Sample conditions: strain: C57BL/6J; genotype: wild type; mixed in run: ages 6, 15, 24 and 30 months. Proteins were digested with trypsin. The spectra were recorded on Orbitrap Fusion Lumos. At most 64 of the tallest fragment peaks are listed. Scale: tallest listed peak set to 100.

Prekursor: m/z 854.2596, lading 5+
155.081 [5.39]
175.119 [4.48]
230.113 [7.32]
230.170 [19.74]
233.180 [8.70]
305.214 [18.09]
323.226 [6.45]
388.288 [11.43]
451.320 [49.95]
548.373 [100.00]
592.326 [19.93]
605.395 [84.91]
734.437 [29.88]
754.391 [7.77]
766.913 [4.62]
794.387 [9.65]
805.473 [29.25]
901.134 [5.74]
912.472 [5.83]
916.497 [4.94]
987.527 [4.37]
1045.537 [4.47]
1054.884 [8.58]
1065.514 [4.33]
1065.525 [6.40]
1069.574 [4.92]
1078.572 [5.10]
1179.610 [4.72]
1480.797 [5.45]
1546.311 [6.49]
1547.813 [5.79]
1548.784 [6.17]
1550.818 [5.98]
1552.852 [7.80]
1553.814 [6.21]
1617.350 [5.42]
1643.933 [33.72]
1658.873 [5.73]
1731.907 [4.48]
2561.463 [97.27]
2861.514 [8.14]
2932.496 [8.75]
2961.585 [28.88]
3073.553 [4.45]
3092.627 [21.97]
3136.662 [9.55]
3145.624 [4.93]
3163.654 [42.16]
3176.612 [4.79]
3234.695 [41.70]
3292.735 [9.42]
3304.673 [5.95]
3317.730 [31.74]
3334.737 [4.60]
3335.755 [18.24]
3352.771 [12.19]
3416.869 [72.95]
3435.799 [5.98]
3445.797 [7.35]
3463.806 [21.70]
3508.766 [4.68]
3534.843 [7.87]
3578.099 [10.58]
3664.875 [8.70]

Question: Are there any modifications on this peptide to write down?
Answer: Yes, the peptide bears a TMTpro tag on the N-terminus, a TMTpro tag on K12, a TMTpro tag on K15 and a TMTpro tag on K28.

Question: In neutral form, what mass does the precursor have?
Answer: Applying (m/z − 1.00728) × 5 yields 4266.262 Da.

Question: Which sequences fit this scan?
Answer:
  (tmtpro)-TADSDRDVFNEK(tmtpro)PSK(tmtpro)EEVMAATQAEGPK(tmtpro)	very high

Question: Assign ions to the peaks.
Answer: internal GP (155.08), internal TQ (230.11), cleaved tag (305.21), y1 (451.32), y2 (548.37), b3 (592.33), y3 (605.40), y4 (734.44), b5 (794.39), y5 (805.47), y6-NH3 (916.50), b18+++ (987.53), b20+++ (1054.88), b7 (1065.51), b21+++ (1078.57), b18++ (1480.80), b19++ (1546.31), b21++ (1617.35), b22-H2O++ (1658.87), b23++ (1731.91), b17 (2861.51), b20-NH3 (3145.62), b22 (3334.74), b23-NH3 (3445.80)

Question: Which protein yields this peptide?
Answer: Peptidylprolyl isomerase domain and WD repeat-containing protein 1 (Ppwd1, Q8CEC6), residues 461 to 488.

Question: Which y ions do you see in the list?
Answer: y1, y2, y3, y4 and y5.

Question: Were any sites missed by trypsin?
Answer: Count: 2. Location: after R6 and K15.